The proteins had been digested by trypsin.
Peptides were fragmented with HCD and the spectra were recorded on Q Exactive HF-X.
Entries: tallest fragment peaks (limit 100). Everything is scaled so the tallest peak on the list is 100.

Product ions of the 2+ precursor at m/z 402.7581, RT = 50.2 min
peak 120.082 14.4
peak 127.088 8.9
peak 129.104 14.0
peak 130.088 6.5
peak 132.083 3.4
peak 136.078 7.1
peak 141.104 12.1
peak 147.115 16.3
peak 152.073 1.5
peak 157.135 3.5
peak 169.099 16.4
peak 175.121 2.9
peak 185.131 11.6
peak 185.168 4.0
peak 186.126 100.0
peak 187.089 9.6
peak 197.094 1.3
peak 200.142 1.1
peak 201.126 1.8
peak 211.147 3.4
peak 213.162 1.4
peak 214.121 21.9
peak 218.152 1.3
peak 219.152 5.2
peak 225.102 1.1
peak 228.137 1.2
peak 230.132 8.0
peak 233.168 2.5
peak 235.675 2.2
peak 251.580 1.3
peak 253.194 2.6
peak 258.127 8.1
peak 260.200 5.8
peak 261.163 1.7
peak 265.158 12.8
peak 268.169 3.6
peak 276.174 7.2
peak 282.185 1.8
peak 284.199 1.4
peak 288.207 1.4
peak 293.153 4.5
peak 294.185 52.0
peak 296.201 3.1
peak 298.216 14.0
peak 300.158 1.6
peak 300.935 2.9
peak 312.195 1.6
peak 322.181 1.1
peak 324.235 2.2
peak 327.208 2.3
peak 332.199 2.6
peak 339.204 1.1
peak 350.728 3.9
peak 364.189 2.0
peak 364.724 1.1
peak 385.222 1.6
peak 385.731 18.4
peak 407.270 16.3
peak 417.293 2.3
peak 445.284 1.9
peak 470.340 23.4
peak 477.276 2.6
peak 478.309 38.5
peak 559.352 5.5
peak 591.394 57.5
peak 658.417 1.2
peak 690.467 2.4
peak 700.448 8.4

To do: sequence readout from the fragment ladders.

Since the precursor at m/z 402.7581 has charge 2+, its neutral mass is 803.502 Da.

The y ladder begins at 19.018 (water plus a proton) and is read from the C-terminus:
y1 147.115: +128.097 = K
y2 294.185: +147.070 = F
y3 407.270: +113.085 = L/I
y4 478.309: +71.039 = A
y5 591.394: +113.085 = L/I
y6 690.467: +99.073 = V
From the last y ion up to MH+: 114.04 = N

b series | from N-terminus | start H+ (1.007):
b2 214.121: +213.114 = possibly G + R, or N + V (order not shown)
b3 327.208: +113.087 = L/I

The spectrum matches NVIAIFK, whose calculated mass is 803.491 Da. Telling L from I takes more than these masses.

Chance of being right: 99%
Assigned peaks:
mz,ion
120.08,Imm-F
129.10,y1-H2O
130.09,y1-NH3
147.12,y1
157.14,internal-IA-CO
185.13,internal-IA
185.17,internal-VI-CO
186.13,a2
197.09,b2-NH3
213.16,internal-VI
214.12,b2
233.17,internal-IF-CO
261.16,internal-IF
276.17,y2-H2O
284.20,internal-VIA
294.19,y2
296.20,y5 2+
298.22,internal-IAI
327.21,b3
332.20,internal-AIF
407.27,y3
445.28,internal-IAIF
478.31,y4
591.39,y5
690.47,y6